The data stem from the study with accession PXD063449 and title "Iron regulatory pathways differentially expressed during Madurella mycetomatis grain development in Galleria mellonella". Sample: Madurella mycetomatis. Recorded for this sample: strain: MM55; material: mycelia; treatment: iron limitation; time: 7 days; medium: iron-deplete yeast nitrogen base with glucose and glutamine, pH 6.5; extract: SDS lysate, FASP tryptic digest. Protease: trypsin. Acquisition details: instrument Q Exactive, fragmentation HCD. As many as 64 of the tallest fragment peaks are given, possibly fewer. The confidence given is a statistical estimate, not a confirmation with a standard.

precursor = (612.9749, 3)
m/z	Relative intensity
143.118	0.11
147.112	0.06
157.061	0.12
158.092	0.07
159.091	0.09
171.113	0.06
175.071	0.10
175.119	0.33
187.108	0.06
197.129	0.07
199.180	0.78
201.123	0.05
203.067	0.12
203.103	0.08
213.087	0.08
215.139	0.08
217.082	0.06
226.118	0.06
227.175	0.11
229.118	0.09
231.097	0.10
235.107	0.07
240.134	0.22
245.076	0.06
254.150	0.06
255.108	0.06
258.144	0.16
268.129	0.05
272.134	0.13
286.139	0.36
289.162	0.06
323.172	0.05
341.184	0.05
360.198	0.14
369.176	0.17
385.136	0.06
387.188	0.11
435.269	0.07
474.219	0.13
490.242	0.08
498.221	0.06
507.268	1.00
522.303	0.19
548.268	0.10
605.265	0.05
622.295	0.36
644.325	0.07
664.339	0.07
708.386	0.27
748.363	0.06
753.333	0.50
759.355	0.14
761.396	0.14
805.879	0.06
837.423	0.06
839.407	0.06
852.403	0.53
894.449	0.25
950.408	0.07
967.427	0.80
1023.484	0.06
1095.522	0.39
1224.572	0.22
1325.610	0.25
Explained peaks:
y1	175.119
y2	289.162
y3	360.198
y4	507.268
y5	622.295
y6	753.333
y7	852.403
y8	967.427
y9	1095.522
y9²⁺	548.268
y10	1224.572
y11	1325.610
y13²⁺	748.363
y14²⁺	805.879
b2	227.175
y1-NH3	158.092
y2-NH3	272.134
y4-NH3	490.242
y5-NH3	605.265
y8-NH3	950.408
a2	199.180
internal GI-CO	143.118
internal GI	171.113
internal IT-H2O	197.129
internal ID-CO	201.123
internal TE-CO	203.103
internal TE-H2O	213.087
internal IT	215.139
internal ID	229.118
internal TE	231.097
internal EK-H2O	240.134
internal EK	258.144
internal IDG	286.139
internal DGIT	387.188
internal TEKD	474.219
Assignment: IIDGITEKDVMDFANR
How sure: 0.99
Could also be: none in contention
Formula: C79H129N21O27S | Monoisotopic mass: 1835.9087 Da | Precursor mass error: -3.2 ppm | Share of listed intensity explained: 74% | Backbone bonds with an ion: 13 of 15 | Protein match: mitochondrial processing peptidase (MMYC01_208510, A0A175VUV3) | Measured neutral mass: 1835.903 Da